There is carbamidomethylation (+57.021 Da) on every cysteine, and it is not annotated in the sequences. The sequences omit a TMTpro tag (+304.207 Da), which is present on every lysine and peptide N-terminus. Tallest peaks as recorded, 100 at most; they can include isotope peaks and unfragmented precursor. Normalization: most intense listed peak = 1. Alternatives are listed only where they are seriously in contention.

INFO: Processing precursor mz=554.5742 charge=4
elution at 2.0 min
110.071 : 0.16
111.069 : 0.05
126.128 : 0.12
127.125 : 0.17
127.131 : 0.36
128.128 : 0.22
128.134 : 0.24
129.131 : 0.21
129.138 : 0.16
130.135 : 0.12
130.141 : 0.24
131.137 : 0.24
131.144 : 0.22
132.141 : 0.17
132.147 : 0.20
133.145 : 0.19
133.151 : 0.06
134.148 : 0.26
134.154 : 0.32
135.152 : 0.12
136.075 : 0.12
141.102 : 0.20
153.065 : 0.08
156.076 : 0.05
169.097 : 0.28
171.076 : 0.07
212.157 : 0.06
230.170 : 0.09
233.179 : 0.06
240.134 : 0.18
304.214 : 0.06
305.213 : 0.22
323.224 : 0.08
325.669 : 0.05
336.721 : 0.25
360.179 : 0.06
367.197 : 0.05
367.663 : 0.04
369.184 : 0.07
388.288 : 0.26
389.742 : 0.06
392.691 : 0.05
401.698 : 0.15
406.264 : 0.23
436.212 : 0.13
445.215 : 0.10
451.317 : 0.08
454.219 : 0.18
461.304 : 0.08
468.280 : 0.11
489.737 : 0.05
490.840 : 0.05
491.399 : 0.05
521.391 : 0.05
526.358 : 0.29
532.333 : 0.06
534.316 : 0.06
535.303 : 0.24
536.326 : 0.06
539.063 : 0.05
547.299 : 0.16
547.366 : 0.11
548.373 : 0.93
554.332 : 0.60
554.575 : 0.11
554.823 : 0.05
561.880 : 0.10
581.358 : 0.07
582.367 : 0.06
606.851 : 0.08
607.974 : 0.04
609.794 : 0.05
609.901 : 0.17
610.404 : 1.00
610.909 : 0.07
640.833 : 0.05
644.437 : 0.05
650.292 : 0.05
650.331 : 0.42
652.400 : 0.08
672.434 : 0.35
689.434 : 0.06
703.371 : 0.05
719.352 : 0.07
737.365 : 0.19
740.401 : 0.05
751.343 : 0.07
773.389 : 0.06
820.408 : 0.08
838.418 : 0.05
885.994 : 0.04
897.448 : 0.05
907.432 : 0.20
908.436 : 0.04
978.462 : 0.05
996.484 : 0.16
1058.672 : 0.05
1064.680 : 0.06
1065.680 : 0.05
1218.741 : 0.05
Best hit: TEN(deam)STSAPAAKPK (99%)
Chemical formula: C78[13C]21H166N18[15N]6O31; Monoisotopic mass: 2214.2677 Da; Mass error: -0.0 ppm; Matched intensity: 62%; Measured neutral mass: 2214.268 Da
Labelled peaks:
| m/z | ion |
|---|---|
| 451.317 | y1 |
| 548.373 | y2 |
| 490.840 | y3²⁺ |
| 526.358 | y4²⁺ |
| 561.880 | y5²⁺ |
| 610.404 | y6²⁺ |
| 689.434 | y8²⁺ |
| 406.264 | b1 |
| 535.303 | b2 |
| 650.331 | b3 |
| 737.365 | b4 |
| 838.418 | b5 |
| 996.484 | b7 |
| 719.352 | b4-H2O |
| 820.408 | b5-H2O |
| 907.432 | b6-H2O |
| 978.462 | b7-H2O |
| 554.575 | p⁴⁺ |
| 240.134 | int APA |
| 672.434 | int PAAK |
| 305.213 | intact tag |
| 126.128 | tag reporter |
| 127.125 | tag reporter |
| 127.131 | tag reporter |
| 128.128 | tag reporter |
| 128.134 | tag reporter |
| 129.131 | tag reporter |
| 129.138 | tag reporter |
| 130.135 | tag reporter |
| 130.141 | tag reporter |
| 131.137 | tag reporter |
| 131.144 | tag reporter |
| 132.141 | tag reporter |
| 132.147 | tag reporter |
| 133.145 | tag reporter |
| 133.151 | tag reporter |
| 134.148 | tag reporter |
| 134.154 | tag reporter |
| 135.152 | tag reporter |
| 554.823 | p⁴⁺ M+1 |
| 610.909 | y6²⁺ M+1 |
| 908.436 | b6-H2O M+1 |

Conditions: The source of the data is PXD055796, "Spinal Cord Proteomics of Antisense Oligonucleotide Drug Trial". The sample was sourced from Homo sapiens. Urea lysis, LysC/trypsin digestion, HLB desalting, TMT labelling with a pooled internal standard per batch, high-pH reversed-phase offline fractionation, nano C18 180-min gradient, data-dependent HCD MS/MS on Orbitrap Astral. Experimental condition: run type: fraction series; material: spinal cord tissue; extract: high-pH reversed-phase peptide fraction; fraction: 87. Digestion of the proteins employed trypsin. Spectra were recorded on Orbitrap Astral using HCD fragmentation.